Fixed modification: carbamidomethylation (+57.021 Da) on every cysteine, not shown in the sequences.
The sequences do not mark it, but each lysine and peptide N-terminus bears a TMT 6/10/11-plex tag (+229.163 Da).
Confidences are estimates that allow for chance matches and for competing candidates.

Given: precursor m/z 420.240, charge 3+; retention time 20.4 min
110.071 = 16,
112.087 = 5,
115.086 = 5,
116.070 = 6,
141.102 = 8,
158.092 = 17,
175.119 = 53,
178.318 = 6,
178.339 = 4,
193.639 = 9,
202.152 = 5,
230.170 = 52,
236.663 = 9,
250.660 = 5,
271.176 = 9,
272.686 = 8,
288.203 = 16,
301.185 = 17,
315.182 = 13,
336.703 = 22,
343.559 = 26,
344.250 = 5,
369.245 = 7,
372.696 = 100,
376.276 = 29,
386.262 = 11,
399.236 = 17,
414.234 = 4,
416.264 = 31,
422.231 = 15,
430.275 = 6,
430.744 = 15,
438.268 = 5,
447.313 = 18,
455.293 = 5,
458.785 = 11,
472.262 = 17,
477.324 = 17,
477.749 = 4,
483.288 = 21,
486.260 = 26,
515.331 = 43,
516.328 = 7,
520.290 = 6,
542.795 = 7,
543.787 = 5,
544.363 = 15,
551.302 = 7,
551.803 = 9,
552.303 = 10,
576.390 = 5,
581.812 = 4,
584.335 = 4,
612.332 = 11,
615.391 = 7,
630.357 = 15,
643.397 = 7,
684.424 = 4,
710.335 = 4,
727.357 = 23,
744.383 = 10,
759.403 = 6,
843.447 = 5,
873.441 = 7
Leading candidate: RNEDVQLR [0.99]
Modified residues: only the fixed ones
Molecular formula: C49[13C]4H92N17[15N]O17
Matched intensity: 59%
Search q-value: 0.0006
Measured neutral mass: 1257.698 Da
Termini: one end was not made by the enzyme
Annotated peaks:
175.119  y1
288.203  y2
416.264  y3
515.331  y4
630.357  y5
759.403  y6
873.441  y7
193.639  b1++
250.660  b2++
315.182  b3++
744.383  b4
372.696  b4++
843.447  b5
422.231  b5++
486.260  b6++
542.795  b7++
158.092  y1-NH3
271.176  y2-NH3
399.236  y3-NH3
483.288  b2-NH3
612.332  b3-NH3
727.357  b4-NH3
477.749  b6-NH3++
414.234  precursor-H2O+++
112.087  R-NH3 immonium
230.170  intact tag

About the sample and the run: In terms of species, the sample is from Homo sapiens. Sample details: material: cultured cells. Protease for the digest: trypsin. Instrument: Orbitrap Fusion Lumos, HCD.